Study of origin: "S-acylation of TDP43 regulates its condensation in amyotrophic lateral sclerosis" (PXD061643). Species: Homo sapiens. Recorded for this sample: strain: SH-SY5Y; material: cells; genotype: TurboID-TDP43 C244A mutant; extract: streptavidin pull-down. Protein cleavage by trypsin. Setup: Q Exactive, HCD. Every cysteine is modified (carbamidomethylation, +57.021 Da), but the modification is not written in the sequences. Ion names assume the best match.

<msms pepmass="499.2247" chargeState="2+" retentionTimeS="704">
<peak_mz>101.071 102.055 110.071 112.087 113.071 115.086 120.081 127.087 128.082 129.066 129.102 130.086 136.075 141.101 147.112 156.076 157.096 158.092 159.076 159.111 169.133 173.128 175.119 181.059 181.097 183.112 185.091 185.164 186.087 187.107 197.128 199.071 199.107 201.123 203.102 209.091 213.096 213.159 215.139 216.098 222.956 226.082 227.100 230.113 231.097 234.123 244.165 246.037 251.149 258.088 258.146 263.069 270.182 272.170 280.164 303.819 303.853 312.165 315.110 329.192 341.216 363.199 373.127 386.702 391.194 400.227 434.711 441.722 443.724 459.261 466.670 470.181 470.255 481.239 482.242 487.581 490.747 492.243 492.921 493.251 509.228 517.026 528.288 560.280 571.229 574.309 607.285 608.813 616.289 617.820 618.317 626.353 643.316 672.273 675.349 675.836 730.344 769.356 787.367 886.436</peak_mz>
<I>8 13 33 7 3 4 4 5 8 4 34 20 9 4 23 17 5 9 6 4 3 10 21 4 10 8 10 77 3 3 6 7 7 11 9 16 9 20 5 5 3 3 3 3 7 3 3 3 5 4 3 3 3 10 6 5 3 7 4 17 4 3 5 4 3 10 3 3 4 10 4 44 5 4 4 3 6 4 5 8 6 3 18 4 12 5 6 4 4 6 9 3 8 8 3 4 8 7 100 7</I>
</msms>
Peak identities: 156.076 y1 +H, 213.096 y2 +G, 373.127 y3 +C, 470.181 y4 +P, 571.229 y5 +T, 672.273 y6 +T, 227.100 b2 +EP, 209.091 b2-H2O, 102.055 a1, 199.107 a2, 110.071 imm H
Top candidate: EPVTTPCGH (prob. 99%)
Molecular formula: C41H64N12O15S | Intensity explained: 18% | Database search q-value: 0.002 | Precursor neutral mass: 996.435 Da | Residues the ladder does not order: E1-P2